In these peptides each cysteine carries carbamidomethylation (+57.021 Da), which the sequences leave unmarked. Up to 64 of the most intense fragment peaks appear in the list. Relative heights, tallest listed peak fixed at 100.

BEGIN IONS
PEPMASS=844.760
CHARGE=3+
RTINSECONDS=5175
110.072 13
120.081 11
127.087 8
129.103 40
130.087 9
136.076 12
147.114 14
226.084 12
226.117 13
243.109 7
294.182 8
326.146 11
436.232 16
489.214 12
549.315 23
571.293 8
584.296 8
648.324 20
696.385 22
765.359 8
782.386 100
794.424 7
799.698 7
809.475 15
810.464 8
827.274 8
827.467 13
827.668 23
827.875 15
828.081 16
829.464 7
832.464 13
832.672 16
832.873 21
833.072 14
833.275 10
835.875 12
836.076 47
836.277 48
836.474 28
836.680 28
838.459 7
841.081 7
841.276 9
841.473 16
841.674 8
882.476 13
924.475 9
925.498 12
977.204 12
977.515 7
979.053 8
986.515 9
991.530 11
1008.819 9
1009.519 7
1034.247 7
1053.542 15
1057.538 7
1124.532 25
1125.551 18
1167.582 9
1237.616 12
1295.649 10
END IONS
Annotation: y1 (147.11) | y2 (294.18) | y4 (571.29) | y6 (782.39) | y8 (1009.52) | y9 (1124.53) | y10 (1237.62) | b4 (436.23) | b5 (549.32) | b6 (696.39) | b7 (809.48) | b9 (1053.54) | b10 (1167.58) | b10++ (584.30) | b11 (1295.65) | b11++ (648.32) | b16++ (924.48) | y1-H2O (129.10) | y1-NH3 (130.09) | y6-NH3 (765.36) | int PNN (326.15) | int PNNY (489.21) | immonium H (110.07) | immonium F (120.08) | immonium Y (136.08)
Peptide call: AVHQLFLDENQIDNIPNNYFK
How sure: almost certain, 99%
Also possible: nothing close
Chemical formula: C115H170N30O35
Share of listed intensity explained: 45%
Bond coverage: 14 of 20

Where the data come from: Organisms in this study: Anolis carolinensis and Pogona vitticeps. enzyme=trypsin. The peptide ions were fragmented by HCD; the mass spectrometer was Orbitrap Exploris 480.